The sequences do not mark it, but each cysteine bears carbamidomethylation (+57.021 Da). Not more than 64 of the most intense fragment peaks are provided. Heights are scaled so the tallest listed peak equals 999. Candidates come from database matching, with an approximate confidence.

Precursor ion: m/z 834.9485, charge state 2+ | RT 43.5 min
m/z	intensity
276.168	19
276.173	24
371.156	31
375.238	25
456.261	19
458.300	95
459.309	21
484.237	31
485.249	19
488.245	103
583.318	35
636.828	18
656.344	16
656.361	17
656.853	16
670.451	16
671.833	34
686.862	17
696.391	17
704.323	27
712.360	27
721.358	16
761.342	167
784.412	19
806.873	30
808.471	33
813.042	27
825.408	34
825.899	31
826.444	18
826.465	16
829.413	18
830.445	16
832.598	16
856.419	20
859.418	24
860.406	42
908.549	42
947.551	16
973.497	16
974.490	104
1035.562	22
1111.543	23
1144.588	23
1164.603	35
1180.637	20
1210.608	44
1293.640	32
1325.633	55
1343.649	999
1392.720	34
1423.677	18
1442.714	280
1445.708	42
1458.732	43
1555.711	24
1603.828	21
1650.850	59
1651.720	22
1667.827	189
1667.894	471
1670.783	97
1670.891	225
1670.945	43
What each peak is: 1343.649 y13, 1442.714 y14, 761.342 y7, 488.245 y4, 1325.633 y13-18, 860.406 y8, 908.549 b9, 371.156 int(PGSE), 704.323 y6, 276.168 y2, 696.391 b7, 947.551 b10-18, 973.497 y9
Proposed peptide: LLVPGSELVGTDPN(+0.98)TR (fairly confident, 90%)
Mods: deamidation on N14
Theoretical neutral mass: 1667.8730 Da
Mass error: +5.6 ppm
Source protein: Type IX secretion system protein PorV domain-containing protein (D1631_08170, A0A3M7LDE2)
Residues: 265-280
Organism: Chryseobacterium nematophagum
Neutral mass: 1667.882 Da

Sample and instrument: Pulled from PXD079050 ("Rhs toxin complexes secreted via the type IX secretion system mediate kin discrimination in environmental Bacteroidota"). The origin of the sample is Chryseobacterium nematophagum. Recorded for this sample: material: culture supernatant (secreted proteins); time: overnight culture; extract: TCA precipitation. Cleavage enzyme: trypsin. Acquisition instrument: timsTOF HT.